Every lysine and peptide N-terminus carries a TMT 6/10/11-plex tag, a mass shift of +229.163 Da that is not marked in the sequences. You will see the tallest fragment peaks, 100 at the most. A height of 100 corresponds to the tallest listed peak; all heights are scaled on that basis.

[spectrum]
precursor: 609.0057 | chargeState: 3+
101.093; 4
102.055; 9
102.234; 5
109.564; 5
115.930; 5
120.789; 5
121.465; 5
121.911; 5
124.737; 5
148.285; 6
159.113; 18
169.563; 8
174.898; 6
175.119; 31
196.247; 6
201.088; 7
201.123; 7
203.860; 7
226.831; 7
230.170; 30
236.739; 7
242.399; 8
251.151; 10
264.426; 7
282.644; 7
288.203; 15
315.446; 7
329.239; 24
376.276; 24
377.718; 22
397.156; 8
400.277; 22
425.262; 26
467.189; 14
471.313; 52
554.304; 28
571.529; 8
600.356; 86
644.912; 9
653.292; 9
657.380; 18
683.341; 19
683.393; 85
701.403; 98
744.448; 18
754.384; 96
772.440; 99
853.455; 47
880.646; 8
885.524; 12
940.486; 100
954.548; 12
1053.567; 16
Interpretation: VAAETALSVAEEHIR, probability 99%
Mods: only the fixed ones; Chemical formula: C76[13C]4H134N21[15N]O26; Calculated monoisotopic mass: 1823.9944 Da; Error: +0.5 ppm; Cleavages seen: 14 of 14; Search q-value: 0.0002; Precursor neutral mass: 1823.995 Da; Order not shown by the fragments: none
Annotated peaks: 175.119 = y1, 288.203 = y2, 425.262 = y3, 554.304 = y4, 683.341 = y5, 754.384 = y6, 853.455 = y7, 940.486 = y8, 1053.567 = y9, 329.239 = b1, 400.277 = b2, 471.313 = b3, 600.356 = b4, 701.403 = b5, 772.440 = b6, 885.524 = b7, 683.393 = b5-H2O, 954.548 = b8-H2O, 744.448 = a6, 201.088 = int. AE, 201.123 = int. LS, 251.151 = int. HI, 467.189 = int. AEEH, 102.055 = E immonium, 230.170 = intact tag

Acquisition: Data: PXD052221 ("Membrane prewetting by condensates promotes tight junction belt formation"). Sample: Canis lupus familiaris. Proteins were subjected to digestion with trypsin. These spectra were measured on Orbitrap Fusion Lumos.